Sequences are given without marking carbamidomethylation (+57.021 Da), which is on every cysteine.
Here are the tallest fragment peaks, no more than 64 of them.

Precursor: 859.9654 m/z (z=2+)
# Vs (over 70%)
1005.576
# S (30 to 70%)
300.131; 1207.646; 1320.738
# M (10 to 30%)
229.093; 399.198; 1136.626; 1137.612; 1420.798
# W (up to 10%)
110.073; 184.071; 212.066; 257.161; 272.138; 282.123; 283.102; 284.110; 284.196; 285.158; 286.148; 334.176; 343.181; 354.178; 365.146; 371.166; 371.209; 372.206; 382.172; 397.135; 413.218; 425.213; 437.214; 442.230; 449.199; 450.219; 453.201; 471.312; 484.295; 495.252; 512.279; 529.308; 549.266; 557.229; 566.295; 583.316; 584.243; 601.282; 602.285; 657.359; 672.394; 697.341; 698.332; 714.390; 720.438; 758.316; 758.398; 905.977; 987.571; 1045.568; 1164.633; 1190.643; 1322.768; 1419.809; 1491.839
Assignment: NNAVIAMPSTYLGLVR
How sure: 90%
Other candidates: -
Monoisotopic mass: 1717.9185 Da; Precursor mass error: -1.3 ppm; Intensity explained: 76%
Assigned peaks:
212.066 b2-NH3+
229.093 b2+
257.161 y2-NH3+
272.138 a3+
282.123 b3-H2O+
283.102 b3-NH3+
284.196 internal-AVI
285.158 internal-NAV
300.131 b3+
334.176 internal-YLG
382.172 b4-NH3+
399.198 b4+
413.218 internal-IAMP
449.199 internal-PSTY
495.252 b5-NH3+
512.279 b5+
566.295 b6-NH3+
583.316 b6+
697.341 b7-NH3+
720.438 y6+
987.571 y9-H2O+
1005.576 y9+
1136.626 y10+
1190.643 y11-NH3+
1207.646 y11+
1320.738 y12+
1419.809 y13+

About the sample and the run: Material from Sus scrofa domesticus was analysed. Proteins were subjected to digestion with trypsin. Instrument: TripleTOF 5600.